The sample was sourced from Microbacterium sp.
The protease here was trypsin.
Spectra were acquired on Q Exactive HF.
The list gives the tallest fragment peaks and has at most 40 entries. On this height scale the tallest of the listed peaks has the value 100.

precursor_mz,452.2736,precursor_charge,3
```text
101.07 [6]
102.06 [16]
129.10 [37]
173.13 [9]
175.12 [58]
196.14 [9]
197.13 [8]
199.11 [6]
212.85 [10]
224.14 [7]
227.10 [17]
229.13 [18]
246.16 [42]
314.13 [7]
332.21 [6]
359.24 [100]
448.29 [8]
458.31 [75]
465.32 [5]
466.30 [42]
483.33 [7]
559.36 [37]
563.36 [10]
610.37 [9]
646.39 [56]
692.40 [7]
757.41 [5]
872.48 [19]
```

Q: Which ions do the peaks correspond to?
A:
a1 101.07
Imm-E 102.06
y1 175.12
internal-PE-CO 199.11
b2-H2O 224.14
internal-PE 227.10
y2-NH3 229.13
y2 246.16
internal-PES 314.13
y3 359.24
y4 458.31
b4-H2O 465.32
b4-NH3 466.30
b4 483.33
y5 559.36
b5-NH3 563.36
y6 646.39
b6-NH3 692.40
y7-H2O 757.41
y8 872.48

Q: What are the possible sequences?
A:
#1 QLKLPESTVIAR	0.99

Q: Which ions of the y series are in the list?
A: y1, y2, y3, y4, y5, y6 and y8.

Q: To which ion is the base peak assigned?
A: The peak at m/z 359.24 is the ion y3, which here means the last 3 residues (IAR), charge 1+.